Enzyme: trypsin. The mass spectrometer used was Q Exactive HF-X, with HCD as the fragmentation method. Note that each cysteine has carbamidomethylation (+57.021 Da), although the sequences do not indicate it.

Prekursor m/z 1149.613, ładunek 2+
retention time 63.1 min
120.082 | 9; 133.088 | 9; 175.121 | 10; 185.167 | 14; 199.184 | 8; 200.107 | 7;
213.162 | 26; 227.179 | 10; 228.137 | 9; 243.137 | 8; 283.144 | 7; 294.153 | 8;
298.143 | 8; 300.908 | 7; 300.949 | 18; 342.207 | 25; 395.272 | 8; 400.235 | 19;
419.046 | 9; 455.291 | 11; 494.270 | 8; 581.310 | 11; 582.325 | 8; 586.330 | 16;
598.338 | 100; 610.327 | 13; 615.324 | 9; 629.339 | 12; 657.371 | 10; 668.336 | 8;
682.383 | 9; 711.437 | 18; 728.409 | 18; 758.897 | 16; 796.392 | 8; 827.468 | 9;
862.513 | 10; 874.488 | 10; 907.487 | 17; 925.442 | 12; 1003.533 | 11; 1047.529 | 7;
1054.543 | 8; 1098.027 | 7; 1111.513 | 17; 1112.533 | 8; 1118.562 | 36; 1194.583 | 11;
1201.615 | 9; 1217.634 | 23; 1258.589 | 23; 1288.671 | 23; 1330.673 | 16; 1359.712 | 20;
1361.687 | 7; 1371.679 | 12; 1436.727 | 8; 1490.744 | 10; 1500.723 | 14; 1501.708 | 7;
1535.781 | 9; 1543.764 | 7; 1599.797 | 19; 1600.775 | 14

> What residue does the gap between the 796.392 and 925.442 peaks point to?
Spacing 129.050 -> glutamate (E), residue mass 129.043.

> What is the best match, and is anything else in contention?
LLTNSAVVEIFWEQSSSIM[Oxidation]K
Reliability: probable

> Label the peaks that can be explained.
  294.15 y2+
  494.27 y4+
  581.31 y5+
  668.34 y6+
  796.39 y7+
  925.44 y8+
  1111.51 y9+
  1258.59 y10+
  1371.68 y11+
  1500.72 y12+
  1599.80 y13+
  227.18 b2+
  1047.53 y9-CH4SO+
  1436.73 y12-CH4SO+
  582.33 b6-H2O+
  682.38 b7-NH3+
  199.18 a2+
  120.08 imm. F

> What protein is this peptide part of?
DUF2187 domain-containing protein (RAK27_06160, A0AAW9K4Q1, Carnobacterium maltaromaticum), residues 72 to 91.

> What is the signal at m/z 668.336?
mz=668.336; ion=y6+; description=the last 6 residues (SSSIMK), charge 1+

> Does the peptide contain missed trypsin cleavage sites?
None.